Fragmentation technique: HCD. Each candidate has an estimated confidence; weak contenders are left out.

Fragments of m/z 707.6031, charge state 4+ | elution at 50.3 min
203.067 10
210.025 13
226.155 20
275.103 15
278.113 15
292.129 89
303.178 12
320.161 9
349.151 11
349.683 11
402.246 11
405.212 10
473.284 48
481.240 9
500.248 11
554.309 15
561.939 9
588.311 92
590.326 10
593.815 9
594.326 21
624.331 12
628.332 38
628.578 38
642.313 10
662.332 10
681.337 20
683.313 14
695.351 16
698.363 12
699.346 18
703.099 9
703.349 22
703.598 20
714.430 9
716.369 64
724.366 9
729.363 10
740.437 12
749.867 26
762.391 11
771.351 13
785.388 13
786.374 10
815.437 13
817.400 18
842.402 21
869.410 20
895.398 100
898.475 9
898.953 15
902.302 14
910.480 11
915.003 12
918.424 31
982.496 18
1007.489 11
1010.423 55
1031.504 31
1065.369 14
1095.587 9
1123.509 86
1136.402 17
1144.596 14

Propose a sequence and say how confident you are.
SDDPKVEFLLNAHSSKDEVQN[Deamidated]AVQR [0.99]

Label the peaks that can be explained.
b2 = 203.067 | y2 = 303.178 | y3 = 402.246 | y4 = 473.284 | y13+++ = 500.248 | y15+++ = 561.939 | y5 = 588.311 | y22++++ = 628.332 | y22++++ isotope = 628.578 | b6 = 642.313 | y12++ = 681.337 | y6-NH3 = 699.346 | precursor-H2O++++ = 703.099 | precursor-NH3++++ = 703.349 | precursor-NH3++++ isotope = 703.598 | y6 = 716.369 | y19+++ = 729.363 | y13++ = 749.867 | y20+++ = 762.391 | b7 = 771.351 | y14++ = 785.388 | y7 = 815.437 | y15++ = 842.402 | y16++ = 898.953 | b8 = 918.424 | b9 = 1031.504 | b10 = 1144.596